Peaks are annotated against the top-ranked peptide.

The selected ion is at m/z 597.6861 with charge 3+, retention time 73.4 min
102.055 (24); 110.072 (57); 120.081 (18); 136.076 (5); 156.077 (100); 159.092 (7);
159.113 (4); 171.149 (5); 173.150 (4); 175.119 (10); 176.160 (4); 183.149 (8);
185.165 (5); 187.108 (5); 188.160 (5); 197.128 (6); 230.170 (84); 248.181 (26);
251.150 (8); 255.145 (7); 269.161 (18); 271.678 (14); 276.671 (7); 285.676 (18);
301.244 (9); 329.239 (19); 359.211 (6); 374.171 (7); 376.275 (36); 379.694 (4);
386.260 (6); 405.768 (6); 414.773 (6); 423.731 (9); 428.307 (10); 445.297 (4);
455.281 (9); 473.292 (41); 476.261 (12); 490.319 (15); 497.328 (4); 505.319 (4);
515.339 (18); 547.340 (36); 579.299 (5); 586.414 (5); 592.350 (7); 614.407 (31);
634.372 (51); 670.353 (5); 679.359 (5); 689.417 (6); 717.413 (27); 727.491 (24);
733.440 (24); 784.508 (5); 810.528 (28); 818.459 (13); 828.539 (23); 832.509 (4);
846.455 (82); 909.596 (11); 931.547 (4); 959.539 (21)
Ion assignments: {"whole tag": 230.170, "b(6)+": 846.455, "y(4)+": 634.372, "b(3)+": 473.292, "y(3)+": 547.340, "y(1)+": 376.275, "b(5)+": 717.413, "y(5)+": 733.440, "imm E": 102.055, "b(7)+": 959.539, "b(1)+": 329.239, "imm F": 120.081, "y(2)+": 490.319, "a(6)+": 818.459, "b(3)-H2O+": 455.281, "a(1)+": 301.244, "internal-PFE": 374.171, "a(5)+": 689.417, "b(2)+": 386.260, "a(7)+": 931.547, "a(3)+": 445.297, "y(6)+": 832.509}
Top candidate: [+229.1629]-VGSPFELVVSGNK[+229.1629]
How sure: confident
Mods: a TMT 6/10/11-plex tag on the N-terminus and a TMT 6/10/11-plex tag on K13 | Formula: C76[13C]8H137N17[15N]2O23 | Calculated monoisotopic mass: 1790.0344 Da | Precursor mass error: +1.2 ppm | Matched intensity: 50% | Bond coverage: 11 of 12 | Protein: CD109 antigen (CD109, Q6YHK3) | Residues: 479-491 | Precursor neutral mass: 1790.036 Da

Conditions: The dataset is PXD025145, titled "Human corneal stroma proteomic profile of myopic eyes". Sample species: Homo sapiens. Sample conditions: run type: fraction series; material: corneal stroma tissue (surgical lenticule); clinical group: myopia; tmt channels: low myopia (3 pools) and high myopia (3 pools); fraction: fraction 14. The enzyme used for digestion was trypsin. Run on Q Exactive, fragmented with HCD.